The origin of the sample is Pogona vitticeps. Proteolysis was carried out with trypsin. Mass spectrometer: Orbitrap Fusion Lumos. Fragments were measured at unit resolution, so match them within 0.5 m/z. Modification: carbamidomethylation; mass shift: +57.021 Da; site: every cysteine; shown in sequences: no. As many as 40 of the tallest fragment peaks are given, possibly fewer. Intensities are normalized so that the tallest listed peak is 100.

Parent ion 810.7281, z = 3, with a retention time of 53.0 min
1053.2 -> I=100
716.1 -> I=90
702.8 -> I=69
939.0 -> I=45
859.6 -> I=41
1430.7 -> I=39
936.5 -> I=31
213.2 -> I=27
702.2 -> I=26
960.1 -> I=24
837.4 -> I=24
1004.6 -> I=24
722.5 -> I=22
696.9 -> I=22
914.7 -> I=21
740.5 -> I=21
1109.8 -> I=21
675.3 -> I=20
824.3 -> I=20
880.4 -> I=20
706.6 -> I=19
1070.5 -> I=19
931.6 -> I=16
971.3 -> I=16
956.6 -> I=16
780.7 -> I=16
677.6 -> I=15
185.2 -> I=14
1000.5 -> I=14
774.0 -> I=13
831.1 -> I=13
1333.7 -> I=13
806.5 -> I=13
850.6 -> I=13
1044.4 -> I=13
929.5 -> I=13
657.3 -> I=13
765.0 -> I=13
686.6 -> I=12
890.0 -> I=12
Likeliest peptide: LVLPMDDSEPPSNVVDNARHGPA, probability 0.99
Formula: C103H164N30O36S | Mass error: -0.8 ppm | Intensity explained: 50% | Bonds covered: 11 of 22 | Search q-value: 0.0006 | Protein: Sodium/hydrogen exchanger (SLC9A6, A0ABM5EWS4) | Location: 824-846
Ion assignments:
722.5: y7
837.4: y8
936.5: y9
1333.7: y13
1430.7: y14
716.1: y14++
780.7: y15++
824.3: y16++
939.0: y18++
1004.6: y19++
1053.2: y20++
1109.8: y21++
213.2: b2
1000.5: b9
185.2: a2